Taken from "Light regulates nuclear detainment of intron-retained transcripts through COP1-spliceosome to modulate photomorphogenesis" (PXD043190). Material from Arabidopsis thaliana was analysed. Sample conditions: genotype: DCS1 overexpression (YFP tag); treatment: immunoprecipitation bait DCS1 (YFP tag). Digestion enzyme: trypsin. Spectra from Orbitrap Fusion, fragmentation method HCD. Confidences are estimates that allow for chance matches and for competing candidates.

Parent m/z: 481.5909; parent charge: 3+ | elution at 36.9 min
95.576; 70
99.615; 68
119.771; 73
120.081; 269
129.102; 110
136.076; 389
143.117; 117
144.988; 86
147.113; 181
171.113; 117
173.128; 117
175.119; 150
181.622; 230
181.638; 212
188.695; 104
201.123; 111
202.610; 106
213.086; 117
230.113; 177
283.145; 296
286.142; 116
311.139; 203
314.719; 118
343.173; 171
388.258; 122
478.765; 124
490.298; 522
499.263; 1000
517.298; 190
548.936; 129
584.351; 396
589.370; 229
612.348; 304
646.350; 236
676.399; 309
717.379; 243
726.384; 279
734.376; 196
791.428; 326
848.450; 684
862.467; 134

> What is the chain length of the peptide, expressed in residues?
Residues: 13.

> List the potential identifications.
RGEVGLNAEEIQK (confidence 0.99)

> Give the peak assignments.
129.102: y1-H2O
147.113: y1
286.142: internal GEV
343.173: b3
388.258: y3
499.263: b5
517.298: y4
584.351: a6
612.348: b6
717.379: y6
726.384: b7

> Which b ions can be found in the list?
b3, b5, b6 and b7.